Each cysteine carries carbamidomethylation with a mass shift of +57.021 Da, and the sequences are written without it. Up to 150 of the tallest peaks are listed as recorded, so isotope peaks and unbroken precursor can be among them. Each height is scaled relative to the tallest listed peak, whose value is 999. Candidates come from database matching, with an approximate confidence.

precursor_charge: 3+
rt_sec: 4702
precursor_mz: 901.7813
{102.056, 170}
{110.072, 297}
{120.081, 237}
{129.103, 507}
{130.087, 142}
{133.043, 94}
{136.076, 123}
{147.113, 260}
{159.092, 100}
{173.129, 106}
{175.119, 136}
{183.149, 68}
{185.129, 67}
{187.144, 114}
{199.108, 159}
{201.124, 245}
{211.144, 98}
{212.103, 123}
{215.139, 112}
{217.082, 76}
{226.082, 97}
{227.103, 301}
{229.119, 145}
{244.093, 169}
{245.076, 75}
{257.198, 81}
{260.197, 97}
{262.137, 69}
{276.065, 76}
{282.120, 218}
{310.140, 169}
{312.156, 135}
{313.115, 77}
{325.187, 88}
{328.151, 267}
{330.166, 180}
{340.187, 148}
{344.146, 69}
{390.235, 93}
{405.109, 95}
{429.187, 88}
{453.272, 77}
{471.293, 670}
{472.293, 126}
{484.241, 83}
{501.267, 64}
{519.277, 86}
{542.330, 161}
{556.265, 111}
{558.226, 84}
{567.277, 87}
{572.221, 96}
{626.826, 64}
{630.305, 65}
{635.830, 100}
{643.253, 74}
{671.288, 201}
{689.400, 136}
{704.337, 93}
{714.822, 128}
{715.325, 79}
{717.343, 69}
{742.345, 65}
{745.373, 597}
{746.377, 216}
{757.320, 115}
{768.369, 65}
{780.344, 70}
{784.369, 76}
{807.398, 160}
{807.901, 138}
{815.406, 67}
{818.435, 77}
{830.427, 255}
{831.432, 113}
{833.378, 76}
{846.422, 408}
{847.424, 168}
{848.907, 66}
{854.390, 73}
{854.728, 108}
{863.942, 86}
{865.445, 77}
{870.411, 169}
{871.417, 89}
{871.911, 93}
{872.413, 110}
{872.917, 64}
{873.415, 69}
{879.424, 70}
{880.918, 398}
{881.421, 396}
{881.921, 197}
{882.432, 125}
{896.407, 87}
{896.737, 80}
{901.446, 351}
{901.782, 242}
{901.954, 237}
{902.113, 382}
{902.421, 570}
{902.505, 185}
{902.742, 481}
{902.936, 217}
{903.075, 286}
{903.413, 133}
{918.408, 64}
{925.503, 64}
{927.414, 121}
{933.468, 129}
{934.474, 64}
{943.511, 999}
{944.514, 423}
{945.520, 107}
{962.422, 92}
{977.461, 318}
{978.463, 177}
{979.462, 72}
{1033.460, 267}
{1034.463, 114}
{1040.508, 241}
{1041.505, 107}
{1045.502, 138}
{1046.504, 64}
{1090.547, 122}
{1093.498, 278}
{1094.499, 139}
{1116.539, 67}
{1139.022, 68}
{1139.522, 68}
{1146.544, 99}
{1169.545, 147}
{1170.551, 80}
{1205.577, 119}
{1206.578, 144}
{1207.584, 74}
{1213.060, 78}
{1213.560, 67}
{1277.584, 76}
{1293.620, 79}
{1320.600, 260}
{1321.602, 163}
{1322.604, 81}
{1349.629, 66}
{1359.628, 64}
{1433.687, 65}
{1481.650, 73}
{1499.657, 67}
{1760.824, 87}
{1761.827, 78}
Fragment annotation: 943.511 b8, 745.373 y6, 129.103 b2++, 944.514 b8 isotope, 846.422 y7, 880.918 y15++, 881.421 y15++ isotope, 902.113 precursor+++ isotope, 977.461 y8, 328.151 int PET, 147.113 y1, 1320.600 y11, 830.427 b7, 901.782 precursor+++, 746.377 y6 isotope, 671.288 int PETIDD, 881.921 y15++ 2nd isotope, 330.166 int ESL, 978.463 y8 isotope, 102.056 E immonium, 310.140 int PET-H2O, 847.424 y7 isotope, 1321.602 y11 isotope, 807.398 b14++, 340.187 int IPE, 1206.578 y10 isotope, 130.087 y1-NH3, 807.901 b14++ isotope, 312.156 int ESL-H2O, 1090.547 y9, 1205.577 y10, 831.432 b7 isotope, 556.265 int PETID, 945.520 b8 2nd isotope, 635.830 b11++, 390.235 y3, 1760.824 y15, 519.277 y4, 863.942 b15++, 484.241 b4-NH3, 1322.604 y11 2nd isotope, 257.198 b2, 1761.827 y15 isotope, 453.272 int LIPE, 1207.584 y10 2nd isotope, 979.462 y8 2nd isotope, 262.137 y2, 344.146 int IDD, 717.343 b6, 1433.687 y12, 630.305 b5, 501.267 b4, 626.826 b11-H2O++, 925.503 b8-H2O
Best candidate: KKDEESLIPETIDDLMTPEEKDK
Assignment confidence: 0.99
Mods: none
Precursor mass error: +0.5 ppm
Order not shown by the fragments: D3-E4, P9-T11, P18-E19

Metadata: The sample originates from Homo sapiens. Sample conditions: material: bladder tissue; method: LC-MS/MS, Q Exactive HF. For digestion, trypsin was used. Note that fragmentation was by HCD.